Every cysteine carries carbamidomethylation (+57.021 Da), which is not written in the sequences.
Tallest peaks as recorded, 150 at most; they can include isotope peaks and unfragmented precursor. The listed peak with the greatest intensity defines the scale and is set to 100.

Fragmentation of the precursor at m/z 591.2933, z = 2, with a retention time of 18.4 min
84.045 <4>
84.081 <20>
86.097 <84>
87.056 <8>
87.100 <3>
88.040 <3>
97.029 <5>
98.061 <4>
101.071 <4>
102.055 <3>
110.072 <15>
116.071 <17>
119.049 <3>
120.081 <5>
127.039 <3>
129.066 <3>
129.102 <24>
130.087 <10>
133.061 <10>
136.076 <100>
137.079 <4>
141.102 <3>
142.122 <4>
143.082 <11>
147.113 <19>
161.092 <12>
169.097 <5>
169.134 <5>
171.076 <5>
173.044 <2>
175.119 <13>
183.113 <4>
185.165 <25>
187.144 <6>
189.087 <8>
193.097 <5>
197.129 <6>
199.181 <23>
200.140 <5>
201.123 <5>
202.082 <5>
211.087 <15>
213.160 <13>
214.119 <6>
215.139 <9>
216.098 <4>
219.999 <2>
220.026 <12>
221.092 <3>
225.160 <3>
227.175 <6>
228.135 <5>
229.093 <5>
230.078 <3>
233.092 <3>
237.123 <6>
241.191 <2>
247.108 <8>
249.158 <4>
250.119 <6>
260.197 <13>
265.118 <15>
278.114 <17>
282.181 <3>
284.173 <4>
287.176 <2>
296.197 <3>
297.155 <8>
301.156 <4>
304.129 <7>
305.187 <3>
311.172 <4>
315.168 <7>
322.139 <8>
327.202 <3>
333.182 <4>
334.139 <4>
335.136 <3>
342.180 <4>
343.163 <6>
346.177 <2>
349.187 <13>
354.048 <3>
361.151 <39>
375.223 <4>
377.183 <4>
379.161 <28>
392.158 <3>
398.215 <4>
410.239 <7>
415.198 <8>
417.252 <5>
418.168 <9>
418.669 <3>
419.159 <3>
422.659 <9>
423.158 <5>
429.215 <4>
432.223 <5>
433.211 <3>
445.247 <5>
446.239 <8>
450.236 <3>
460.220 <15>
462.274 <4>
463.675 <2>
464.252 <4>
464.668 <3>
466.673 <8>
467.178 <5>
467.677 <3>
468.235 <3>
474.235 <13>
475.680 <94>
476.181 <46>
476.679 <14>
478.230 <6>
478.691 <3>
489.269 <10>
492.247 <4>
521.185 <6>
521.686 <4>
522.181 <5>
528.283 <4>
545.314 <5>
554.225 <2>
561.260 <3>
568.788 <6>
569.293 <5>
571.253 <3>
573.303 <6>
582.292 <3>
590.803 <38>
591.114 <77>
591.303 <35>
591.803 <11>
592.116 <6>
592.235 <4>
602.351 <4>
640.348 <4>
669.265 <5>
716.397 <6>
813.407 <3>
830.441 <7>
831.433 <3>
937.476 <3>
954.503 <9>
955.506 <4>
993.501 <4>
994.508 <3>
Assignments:
84.081	Imm-K-NH3
86.097	Imm-L/I
87.056	Imm-N
87.100	Imm-L/I M+1
88.040	Imm-D
129.102	y(1)-H2O
130.087	y(1)-NH3
136.076	Imm-Y
137.079	Imm-Y M+1
147.113	y(1)
161.092	a(2)
171.076	b(2)-H2O
189.087	b(2)
260.197	y(2)
334.139	b(3)-H2O
342.180	internal NNI
343.163	internal IND
361.151	internal TYN-H2O
375.223	y(3)
379.161	internal TYN
392.158	internal YNN
489.269	y(4)
582.292	prec-H2O++
602.351	y(5)
716.397	y(6)
813.407	y(7)-NH3
830.441	y(7)
993.501	y(8)
994.508	y(8) M+1
Sequence: STYNNINDIK - 0.99
PTMs: none | Chemical formula: C50H80N14O19 | Calculated monoisotopic mass: 1180.5724 Da | Precursor error: -0.3 ppm | Intensity explained: 31% | Backbone bonds with an ion: 8 of 9 | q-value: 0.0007 | Protein match: Tripartite motif protein, putative (PF3D7_1307900, Q8IEN6) | Location: 126-135 | Organism: Plasmodium falciparum | Observed mass: 1180.572 Da | Residues whose order the peaks leave open: S1-T2

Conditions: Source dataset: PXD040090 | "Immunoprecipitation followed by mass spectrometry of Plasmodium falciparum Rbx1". Species: Plasmodium falciparum 3D7. Protein cleavage by trypsin. The instrument was Q Exactive HF, and the fragmentation method was HCD.